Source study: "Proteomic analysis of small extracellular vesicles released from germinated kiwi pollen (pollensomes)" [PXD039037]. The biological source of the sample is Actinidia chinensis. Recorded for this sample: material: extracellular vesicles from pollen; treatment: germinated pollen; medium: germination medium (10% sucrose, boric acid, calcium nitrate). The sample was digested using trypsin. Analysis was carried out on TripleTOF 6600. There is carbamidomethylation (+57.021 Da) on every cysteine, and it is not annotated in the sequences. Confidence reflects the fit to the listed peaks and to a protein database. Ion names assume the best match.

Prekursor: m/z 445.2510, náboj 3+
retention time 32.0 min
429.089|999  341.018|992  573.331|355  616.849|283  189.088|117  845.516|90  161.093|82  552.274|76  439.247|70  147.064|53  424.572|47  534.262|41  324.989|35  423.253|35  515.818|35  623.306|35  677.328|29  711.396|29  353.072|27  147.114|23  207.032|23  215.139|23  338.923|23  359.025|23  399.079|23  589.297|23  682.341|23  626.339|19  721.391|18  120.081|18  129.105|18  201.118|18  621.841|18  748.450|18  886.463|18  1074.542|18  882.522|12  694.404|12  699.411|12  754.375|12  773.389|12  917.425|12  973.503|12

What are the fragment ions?
ion	m/z
y1	147.114
y6	748.450
y7	845.516
y7^2+	423.253
y9^2+	515.818
y10^2+	573.331
y11^2+	616.849
b2	189.088
b10	1074.542
a2	161.093
prec-H2O^3+	439.247
int(PFVELL)	699.411
imm(F)	120.081

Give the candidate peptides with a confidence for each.
TSDGKPFVELLK [confident]

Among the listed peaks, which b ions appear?
b2 and b10.

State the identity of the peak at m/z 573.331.
mz=573.331; ion=y10^2+; description=the last 10 residues (DGKPFVELLK), charge 2+

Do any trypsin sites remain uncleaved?
Missed sites: 0.

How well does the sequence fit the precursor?
We calculate m/z 445.2502, so the error is +1.7 ppm.